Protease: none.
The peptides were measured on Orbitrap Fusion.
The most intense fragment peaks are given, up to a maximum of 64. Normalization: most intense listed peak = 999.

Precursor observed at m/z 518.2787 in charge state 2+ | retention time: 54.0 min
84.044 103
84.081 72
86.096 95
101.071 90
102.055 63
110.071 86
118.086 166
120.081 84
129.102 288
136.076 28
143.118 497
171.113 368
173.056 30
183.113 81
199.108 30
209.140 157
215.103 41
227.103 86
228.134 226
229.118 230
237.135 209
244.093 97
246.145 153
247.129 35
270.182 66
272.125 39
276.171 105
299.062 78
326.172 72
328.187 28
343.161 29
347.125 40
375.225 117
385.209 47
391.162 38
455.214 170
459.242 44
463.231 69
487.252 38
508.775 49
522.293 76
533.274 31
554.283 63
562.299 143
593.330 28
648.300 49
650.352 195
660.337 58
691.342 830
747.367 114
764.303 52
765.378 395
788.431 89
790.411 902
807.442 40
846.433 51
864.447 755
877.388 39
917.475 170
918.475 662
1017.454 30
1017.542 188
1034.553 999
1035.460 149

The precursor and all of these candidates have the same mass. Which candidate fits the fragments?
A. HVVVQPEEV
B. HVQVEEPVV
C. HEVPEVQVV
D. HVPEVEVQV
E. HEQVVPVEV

D - HVPEVEVQV.

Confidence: firm
Assignments: 790.411 is b7; 691.342 is b6; 918.475 is b8; 229.118 is y2-NH3; 228.134 is y2-H2O; 237.135 is b2; 455.214 is int. PEVE; 118.086 is y1; 209.140 is a2; 246.145 is y2; 562.299 is b5; 84.044 is immonium E-H2O; 101.071 is immonium Q; 110.071 is immonium H; 326.172 is int. VPE; 463.231 is b4; 554.283 is int. PEVEV; 102.055 is immonium E; 328.187 is y3-NH3
Probable second peptide in the scan: AVVDGAFKEV (2+, m/z 517.78): 171.113 is b2; 247.129 is y2; 270.182 is b3; 375.225 is y3; 385.209 is b4; 522.293 is y4; 593.330 is y5; 650.352 is y6; 660.337 is b7; 765.378 is y7; 788.431 is b8; 864.447 is y8; 917.475 is b9